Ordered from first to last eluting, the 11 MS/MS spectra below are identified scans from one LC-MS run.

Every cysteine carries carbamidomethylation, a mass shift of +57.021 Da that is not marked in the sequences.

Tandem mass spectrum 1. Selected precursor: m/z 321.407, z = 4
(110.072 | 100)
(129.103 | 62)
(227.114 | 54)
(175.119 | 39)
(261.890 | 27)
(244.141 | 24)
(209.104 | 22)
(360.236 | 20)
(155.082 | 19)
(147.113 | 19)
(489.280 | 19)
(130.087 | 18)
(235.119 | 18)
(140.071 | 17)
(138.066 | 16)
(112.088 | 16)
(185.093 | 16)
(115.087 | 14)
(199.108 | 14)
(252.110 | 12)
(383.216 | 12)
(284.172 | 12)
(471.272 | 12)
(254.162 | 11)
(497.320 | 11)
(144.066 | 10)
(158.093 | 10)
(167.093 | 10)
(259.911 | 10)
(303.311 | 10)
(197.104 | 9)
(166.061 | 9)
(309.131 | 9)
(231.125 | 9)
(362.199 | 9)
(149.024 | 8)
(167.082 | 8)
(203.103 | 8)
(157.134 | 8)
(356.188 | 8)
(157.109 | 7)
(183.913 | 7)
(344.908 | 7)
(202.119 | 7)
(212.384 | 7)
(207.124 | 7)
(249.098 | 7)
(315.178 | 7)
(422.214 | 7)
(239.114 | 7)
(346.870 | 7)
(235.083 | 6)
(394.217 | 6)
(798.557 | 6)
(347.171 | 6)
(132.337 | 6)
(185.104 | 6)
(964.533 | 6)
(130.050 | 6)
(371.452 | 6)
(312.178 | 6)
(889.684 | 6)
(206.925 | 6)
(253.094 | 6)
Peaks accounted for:
175.119,y1
360.236,y3
489.280,y4
362.199,y6++
157.109,y1-H2O
158.093,y1-NH3
471.272,y4-H2O
110.072,immonium H
112.088,immonium R-NH3
Top hit: EAETEPHEGKR (strong)
Elemental formula: C52H83N17O21

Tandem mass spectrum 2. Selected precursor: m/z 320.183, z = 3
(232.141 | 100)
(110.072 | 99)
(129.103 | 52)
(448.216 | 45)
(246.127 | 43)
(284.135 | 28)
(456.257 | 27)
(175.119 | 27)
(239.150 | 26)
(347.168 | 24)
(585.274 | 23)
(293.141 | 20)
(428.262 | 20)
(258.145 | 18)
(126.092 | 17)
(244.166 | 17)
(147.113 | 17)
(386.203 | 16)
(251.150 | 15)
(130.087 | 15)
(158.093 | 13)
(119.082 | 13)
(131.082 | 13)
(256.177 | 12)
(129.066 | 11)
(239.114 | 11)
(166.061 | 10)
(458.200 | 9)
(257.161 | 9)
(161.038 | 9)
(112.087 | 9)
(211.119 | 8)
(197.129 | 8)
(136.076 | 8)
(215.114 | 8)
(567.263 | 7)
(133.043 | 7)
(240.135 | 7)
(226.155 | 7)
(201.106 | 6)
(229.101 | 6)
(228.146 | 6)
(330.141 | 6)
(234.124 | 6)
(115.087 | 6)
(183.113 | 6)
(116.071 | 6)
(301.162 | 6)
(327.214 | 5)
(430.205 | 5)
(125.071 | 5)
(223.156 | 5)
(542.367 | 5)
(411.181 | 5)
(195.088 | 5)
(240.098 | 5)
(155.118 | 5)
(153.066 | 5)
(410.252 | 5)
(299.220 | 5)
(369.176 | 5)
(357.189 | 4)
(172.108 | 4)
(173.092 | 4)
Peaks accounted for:
147.113,y1
256.177,b2
327.214,b3
456.257,b4
129.103,y1-H2O
130.087,y1-NH3
257.161,y2-H2O
258.145,y2-NH3
386.203,y3-H2O
239.150,b2-NH3
299.220,a3
428.262,a4
112.087,immonium R-NH3
Top hit: VRAEVEQK (strong)
Elemental formula: C40H71N13O14

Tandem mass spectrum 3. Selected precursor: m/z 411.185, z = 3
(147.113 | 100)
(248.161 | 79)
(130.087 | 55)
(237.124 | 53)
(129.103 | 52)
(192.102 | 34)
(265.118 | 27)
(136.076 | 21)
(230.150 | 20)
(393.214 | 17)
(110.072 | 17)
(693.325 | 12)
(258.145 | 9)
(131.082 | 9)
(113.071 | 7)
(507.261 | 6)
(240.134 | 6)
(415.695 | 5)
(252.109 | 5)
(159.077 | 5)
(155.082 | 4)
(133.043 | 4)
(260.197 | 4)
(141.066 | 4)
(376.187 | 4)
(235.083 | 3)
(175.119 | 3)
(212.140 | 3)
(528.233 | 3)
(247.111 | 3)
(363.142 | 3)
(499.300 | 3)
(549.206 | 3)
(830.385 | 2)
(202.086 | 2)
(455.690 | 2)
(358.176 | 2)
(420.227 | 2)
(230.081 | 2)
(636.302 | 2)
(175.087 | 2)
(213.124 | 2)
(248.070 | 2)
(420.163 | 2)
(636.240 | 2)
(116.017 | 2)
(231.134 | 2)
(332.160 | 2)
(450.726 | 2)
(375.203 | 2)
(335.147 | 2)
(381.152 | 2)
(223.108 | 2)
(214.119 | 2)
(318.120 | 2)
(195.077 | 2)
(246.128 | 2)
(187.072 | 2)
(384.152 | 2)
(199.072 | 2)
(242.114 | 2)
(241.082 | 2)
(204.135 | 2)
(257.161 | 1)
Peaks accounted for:
147.113,y1
260.197,y2
420.227,y3
507.261,y4
636.302,y5
693.325,y6
830.385,y7
415.695,y7++
159.077,b2
129.103,y1-H2O
130.087,y1-NH3
528.233,y9-H2O++
141.066,b2-H2O
384.152,b4-H2O
131.082,a2
363.142,internal ENH-H2O
381.152,internal ENH
110.072,immonium H
133.043,immonium C(cam)
Top hit: GTENHGESCLK (very strong)
Elemental formula: C48H78N16O20S

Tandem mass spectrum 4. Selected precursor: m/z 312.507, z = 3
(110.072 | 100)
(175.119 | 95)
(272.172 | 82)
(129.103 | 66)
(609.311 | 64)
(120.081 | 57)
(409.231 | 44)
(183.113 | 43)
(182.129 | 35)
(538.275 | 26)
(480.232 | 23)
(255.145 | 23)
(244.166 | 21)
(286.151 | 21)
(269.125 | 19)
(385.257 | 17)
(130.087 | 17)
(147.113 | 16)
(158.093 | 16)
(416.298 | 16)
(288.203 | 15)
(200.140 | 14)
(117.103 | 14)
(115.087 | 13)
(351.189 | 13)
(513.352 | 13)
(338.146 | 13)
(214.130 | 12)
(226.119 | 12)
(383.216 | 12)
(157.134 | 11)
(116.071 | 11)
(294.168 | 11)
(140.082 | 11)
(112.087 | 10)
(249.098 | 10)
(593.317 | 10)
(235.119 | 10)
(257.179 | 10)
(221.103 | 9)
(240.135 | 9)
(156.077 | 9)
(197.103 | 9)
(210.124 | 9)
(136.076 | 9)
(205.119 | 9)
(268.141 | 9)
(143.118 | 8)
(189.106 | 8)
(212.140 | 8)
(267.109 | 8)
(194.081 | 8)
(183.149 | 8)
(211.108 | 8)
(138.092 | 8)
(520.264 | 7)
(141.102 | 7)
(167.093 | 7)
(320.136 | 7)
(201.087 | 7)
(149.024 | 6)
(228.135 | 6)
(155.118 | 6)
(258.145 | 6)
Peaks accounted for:
175.119,y1
272.172,y2
409.231,y3
205.119,y3++
538.275,y4
609.311,y5
228.135,b2
158.093,y1-NH3
255.145,y2-NH3
520.264,y4-H2O
210.124,b2-H2O
211.108,b2-NH3
200.140,a2
201.087,internal AE
235.119,internal HP
249.098,internal EH-H2O
267.109,internal EH
320.136,internal AEH-H2O
338.146,internal AEH
110.072,immonium H
112.087,immonium R-NH3
Top hit: VQVAEHPR (very strong)
Elemental formula: C40H66N14O12

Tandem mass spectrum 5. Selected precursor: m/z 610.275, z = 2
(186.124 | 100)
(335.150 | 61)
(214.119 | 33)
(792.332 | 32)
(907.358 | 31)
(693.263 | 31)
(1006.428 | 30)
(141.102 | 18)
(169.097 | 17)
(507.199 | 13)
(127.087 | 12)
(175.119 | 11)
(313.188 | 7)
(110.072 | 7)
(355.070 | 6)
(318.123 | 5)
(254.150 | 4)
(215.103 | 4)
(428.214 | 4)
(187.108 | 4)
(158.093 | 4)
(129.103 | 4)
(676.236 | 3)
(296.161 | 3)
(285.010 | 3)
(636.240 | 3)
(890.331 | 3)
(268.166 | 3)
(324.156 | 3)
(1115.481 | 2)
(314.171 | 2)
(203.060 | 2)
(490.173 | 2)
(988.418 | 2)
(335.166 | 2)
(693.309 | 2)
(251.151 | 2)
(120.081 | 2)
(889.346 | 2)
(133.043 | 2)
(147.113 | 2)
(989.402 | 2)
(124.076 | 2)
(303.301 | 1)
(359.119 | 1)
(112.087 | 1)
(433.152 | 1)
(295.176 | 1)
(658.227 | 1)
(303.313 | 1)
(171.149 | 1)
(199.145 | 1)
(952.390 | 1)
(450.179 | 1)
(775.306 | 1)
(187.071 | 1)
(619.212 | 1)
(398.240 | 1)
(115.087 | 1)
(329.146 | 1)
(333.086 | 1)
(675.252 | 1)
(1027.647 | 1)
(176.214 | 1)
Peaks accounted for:
175.119,y1
335.150,y2
450.179,y3
507.199,y4
636.240,y5
693.263,y6
792.332,y7
907.358,y8
1006.428,y9
214.119,b2
313.188,b3
428.214,b4
158.093,y1-NH3
318.123,y2-NH3
433.152,y3-NH3
490.173,y4-NH3
619.212,y5-NH3
675.252,y6-H2O
676.236,y6-NH3
775.306,y7-NH3
889.346,y8-H2O
890.331,y8-NH3
988.418,y9-H2O
989.402,y9-NH3
295.176,b3-H2O
296.161,b3-NH3
186.124,a2
171.149,internal VV-CO
187.071,internal GE
187.108,internal VD-CO
199.145,internal VV
215.103,internal VD
314.171,internal VVD
333.086,internal GDC
359.119,internal GEGD
112.087,immonium R-NH3
133.043,immonium C(cam)
Top hit: NVVDVGEGDCR (very strong)
Elemental formula: C47H78N16O20S

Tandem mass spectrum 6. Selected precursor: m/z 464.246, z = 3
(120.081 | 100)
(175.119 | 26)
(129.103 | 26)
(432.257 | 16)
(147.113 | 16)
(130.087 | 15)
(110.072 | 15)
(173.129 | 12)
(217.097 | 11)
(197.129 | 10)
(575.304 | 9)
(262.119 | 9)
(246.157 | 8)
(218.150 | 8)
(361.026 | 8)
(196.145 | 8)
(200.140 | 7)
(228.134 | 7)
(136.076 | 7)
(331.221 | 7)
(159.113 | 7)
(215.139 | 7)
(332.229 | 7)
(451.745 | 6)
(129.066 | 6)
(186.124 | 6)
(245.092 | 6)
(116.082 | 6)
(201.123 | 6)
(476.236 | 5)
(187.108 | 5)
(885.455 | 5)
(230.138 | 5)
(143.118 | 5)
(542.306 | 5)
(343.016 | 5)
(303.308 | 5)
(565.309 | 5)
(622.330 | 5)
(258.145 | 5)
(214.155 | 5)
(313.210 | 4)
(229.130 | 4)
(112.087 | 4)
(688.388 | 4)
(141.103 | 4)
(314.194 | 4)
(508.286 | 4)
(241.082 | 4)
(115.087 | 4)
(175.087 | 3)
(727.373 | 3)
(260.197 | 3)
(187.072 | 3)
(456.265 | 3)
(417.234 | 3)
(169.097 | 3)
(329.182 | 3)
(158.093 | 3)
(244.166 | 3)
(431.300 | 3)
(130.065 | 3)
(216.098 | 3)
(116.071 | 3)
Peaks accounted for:
175.119,y1
331.221,y2
451.745,y7++
508.286,y8++
565.309,y9++
622.330,y10++
262.119,b2
158.093,y1-NH3
313.210,y2-H2O
314.194,y2-NH3
542.306,y4-NH3
885.455,y7-NH3
245.092,b2-NH3
329.182,internal LSQ
112.087,immonium R-NH3
120.081,immonium F
Top hit: FNNLSQQVERR (very strong)
Elemental formula: C58H95N21O19

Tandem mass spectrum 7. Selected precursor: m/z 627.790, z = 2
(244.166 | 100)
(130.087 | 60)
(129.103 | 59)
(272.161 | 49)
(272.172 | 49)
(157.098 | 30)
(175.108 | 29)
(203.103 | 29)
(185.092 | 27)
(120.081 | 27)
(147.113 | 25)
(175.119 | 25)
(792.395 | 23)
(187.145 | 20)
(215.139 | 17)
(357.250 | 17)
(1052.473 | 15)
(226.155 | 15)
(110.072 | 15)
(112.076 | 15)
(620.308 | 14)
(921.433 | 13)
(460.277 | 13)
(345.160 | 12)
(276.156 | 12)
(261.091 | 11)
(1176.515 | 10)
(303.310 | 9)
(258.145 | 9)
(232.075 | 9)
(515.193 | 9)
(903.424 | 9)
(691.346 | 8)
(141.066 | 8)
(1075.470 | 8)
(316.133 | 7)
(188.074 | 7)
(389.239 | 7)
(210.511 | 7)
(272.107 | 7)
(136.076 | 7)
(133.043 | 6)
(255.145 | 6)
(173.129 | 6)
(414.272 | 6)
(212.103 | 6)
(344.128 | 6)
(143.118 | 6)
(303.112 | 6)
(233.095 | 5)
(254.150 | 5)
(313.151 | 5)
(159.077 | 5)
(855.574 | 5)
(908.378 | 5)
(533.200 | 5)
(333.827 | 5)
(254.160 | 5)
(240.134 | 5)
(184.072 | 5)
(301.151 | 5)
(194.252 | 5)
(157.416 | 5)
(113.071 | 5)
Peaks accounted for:
147.113,y1
276.156,y2
389.239,y3
460.277,y4
620.308,y5
691.346,y6
792.395,y7
921.433,y8
1052.473,y9
203.103,b2
129.103,y1-H2O
130.087,y1-NH3
258.145,y2-H2O
903.424,y8-H2O
185.092,b2-H2O
316.133,b3-H2O
175.108,a2
303.112,internal ACA
345.160,internal CAL
133.043,immonium C(cam)
Top hit: TTMETACALEK (very strong)
Elemental formula: C50H87N13O20S2

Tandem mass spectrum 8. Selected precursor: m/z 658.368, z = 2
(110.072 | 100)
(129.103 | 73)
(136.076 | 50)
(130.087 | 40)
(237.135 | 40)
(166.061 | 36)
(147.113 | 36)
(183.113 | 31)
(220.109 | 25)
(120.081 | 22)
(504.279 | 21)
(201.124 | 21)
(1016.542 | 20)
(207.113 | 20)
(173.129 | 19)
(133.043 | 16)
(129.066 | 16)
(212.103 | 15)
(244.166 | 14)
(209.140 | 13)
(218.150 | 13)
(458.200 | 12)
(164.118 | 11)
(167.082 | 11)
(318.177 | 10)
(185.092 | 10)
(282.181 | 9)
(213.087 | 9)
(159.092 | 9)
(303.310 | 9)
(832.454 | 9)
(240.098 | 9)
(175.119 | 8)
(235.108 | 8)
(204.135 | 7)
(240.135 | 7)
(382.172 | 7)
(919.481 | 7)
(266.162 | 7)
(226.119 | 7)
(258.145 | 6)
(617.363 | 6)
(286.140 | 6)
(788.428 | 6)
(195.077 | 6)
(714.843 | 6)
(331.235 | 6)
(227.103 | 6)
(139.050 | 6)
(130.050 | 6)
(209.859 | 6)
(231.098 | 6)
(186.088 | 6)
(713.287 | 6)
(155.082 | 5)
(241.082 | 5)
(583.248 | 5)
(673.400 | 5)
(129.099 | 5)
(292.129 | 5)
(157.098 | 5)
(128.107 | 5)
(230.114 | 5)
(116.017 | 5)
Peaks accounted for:
147.113,y1
204.135,y2
318.177,y3
504.279,y5
617.363,y6
832.454,y8
919.481,y9
1016.542,y10
201.124,b2
129.103,y1-H2O
130.087,y1-NH3
183.113,b2-H2O
282.181,b3-H2O
173.129,a2
Top hit: VTVPSNTISVNGK (very strong)
Elemental formula: C56H98N16O20

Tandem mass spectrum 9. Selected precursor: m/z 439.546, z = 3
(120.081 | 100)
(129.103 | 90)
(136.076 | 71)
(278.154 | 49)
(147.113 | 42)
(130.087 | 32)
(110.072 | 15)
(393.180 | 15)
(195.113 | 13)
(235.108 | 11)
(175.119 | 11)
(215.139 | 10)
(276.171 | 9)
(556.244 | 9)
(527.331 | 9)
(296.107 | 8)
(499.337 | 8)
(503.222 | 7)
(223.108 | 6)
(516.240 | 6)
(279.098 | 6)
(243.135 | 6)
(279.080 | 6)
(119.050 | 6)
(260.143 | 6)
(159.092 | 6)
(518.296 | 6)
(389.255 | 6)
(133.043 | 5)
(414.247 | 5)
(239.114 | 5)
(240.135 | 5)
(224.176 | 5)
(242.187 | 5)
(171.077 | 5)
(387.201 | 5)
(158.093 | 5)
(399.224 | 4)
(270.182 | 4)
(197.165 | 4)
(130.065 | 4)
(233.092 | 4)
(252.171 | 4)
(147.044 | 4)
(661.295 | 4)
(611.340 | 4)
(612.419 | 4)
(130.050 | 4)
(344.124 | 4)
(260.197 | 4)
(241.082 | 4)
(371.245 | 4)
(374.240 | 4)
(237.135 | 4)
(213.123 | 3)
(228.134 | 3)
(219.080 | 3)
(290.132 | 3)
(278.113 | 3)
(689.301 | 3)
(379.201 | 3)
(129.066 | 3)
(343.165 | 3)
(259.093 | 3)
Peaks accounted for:
147.113,y1
278.154,y2
393.180,y3
556.244,y4
276.171,b2
389.255,b3
518.296,b4
129.103,y1-H2O
130.087,y1-NH3
260.143,y2-H2O
371.245,b3-H2O
215.139,internal LE-CO
241.082,internal EE-H2O
242.187,internal KL
243.135,internal LE
259.093,internal EE
278.113,internal NY
279.098,internal YD
120.081,immonium F
136.076,immonium Y
Top hit: FKLEENYDMK (very strong)
Elemental formula: C59H89N13O19S

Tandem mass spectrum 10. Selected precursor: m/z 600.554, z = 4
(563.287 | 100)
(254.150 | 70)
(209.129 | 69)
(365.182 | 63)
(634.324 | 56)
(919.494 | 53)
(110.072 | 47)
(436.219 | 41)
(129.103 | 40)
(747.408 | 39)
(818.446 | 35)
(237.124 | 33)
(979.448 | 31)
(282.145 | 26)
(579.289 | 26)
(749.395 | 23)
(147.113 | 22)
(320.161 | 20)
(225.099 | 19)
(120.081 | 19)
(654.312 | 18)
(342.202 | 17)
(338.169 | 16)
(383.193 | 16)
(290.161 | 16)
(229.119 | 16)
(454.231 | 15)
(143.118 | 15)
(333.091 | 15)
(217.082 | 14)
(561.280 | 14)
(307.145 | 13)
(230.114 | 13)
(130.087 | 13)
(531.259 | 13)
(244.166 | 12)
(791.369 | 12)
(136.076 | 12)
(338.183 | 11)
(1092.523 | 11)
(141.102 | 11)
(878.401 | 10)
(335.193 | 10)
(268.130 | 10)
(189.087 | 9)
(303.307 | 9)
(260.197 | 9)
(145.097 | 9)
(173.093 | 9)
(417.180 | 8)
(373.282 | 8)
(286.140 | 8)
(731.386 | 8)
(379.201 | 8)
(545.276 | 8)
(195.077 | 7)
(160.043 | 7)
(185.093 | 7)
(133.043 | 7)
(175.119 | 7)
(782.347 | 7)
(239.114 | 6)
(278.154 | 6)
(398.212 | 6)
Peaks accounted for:
147.113,y1
335.193,y3
654.312,y6
791.369,y7
878.401,y8
979.448,y9
1092.523,y10
225.099,b2
338.183,b3
579.289,b6
749.395,b8
129.103,y1-H2O
130.087,y1-NH3
561.280,b6-H2O
731.386,b8-H2O
110.072,immonium H
120.081,immonium F
Top hit: HSLPSGLGLSETQITSHGFDSTK (very strong)
Elemental formula: C103H163N29O37

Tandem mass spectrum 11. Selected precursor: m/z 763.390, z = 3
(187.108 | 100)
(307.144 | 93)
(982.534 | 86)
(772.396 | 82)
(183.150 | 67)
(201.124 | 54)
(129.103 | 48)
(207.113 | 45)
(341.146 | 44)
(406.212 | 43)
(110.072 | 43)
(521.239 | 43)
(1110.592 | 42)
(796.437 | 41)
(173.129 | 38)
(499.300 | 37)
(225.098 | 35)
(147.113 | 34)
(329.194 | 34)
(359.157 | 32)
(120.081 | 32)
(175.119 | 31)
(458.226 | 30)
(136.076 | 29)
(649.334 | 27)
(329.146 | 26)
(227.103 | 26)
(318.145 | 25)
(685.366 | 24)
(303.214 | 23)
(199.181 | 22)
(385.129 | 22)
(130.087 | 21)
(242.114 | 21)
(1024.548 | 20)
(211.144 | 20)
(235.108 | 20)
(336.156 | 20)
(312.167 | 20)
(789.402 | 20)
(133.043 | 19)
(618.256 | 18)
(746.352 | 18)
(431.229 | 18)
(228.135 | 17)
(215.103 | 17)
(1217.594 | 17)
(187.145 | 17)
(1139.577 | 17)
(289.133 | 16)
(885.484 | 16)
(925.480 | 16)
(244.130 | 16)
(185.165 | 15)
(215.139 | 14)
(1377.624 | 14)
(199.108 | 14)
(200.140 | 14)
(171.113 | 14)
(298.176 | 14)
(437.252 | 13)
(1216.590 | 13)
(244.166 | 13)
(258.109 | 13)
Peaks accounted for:
175.119,y1
329.194,y3
499.300,y5
685.366,y7
772.396,y8
885.484,y9
982.534,y10
1110.592,y12
235.108,b2
336.156,b3
312.167,y3-NH3
789.402,y16-NH3++
318.145,b3-H2O
431.229,b4-H2O
207.113,a2
298.176,internal PIS
120.081,immonium F
Top hit: SFTLASSENQLGAPISGEGLPGR (strong)
Elemental formula: C98H158N28O35

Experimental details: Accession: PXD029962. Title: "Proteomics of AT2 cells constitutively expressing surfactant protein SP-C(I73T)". Sample species: Mus musculus. Experimental condition: strain: C57BL/6J; material: isolated lung alveolar type 2 cells; genotype: Sftpc I73T knock-in with Emc3 deletion in AT2 cells (I73T/CreERT;Emc3 flox/flox). Protein cleavage by trypsin. Acquired on Q Exactive HF with HCD.